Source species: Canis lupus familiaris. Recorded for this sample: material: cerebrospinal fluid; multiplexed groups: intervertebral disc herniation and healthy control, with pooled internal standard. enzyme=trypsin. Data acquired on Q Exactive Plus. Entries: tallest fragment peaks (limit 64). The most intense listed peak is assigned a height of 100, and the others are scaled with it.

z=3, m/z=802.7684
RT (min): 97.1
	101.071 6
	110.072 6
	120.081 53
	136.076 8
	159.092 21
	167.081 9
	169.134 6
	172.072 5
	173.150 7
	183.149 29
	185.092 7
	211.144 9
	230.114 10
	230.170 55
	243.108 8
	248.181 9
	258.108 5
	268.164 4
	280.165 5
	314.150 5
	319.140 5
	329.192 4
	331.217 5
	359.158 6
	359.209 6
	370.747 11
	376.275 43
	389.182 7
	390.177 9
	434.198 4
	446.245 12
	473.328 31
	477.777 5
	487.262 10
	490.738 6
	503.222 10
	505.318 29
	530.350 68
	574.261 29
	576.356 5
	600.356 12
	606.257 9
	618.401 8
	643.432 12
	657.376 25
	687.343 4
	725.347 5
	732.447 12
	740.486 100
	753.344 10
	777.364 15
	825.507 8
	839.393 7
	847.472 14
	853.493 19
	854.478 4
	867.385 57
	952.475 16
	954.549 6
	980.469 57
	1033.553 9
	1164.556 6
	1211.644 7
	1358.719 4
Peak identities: 120.081 -> immonium F, 167.081 -> internal PS-H2O, 172.072 -> internal GN, 183.149 -> internal LP-CO, 185.092 -> internal PS, 211.144 -> internal LP, 230.170 -> intact tag, 243.108 -> internal GNA, 268.164 -> internal PIG, 319.140 -> internal FGN, 331.217 -> b1, 370.747 -> y5++, 376.275 -> y1, 389.182 -> internal PSFG, 390.177 -> internal FGNA, 446.245 -> b2, 473.328 -> y2, 503.222 -> internal PSFGN, 530.350 -> y3, 574.261 -> internal PSFGNA, 643.432 -> y4, 725.347 -> a4, 740.486 -> y5, 753.344 -> b4, 839.393 -> a5, 867.385 -> b5, 952.475 -> a6, 980.469 -> b6, 1164.556 -> b8
Call: [TMT6plex]-TDC[Carbamidomethyl]FNLPSFGNAIPIGPK[TMT6plex] [99%]
PTMs: a TMT 6/10/11-plex tag on the N-terminus, carbamidomethylation on C3 and a TMT 6/10/11-plex tag on K18
Precursor error: +0.6 ppm
Share of listed intensity explained: 68%
Bonds covered: 11 of 17
Organism: Canis lupus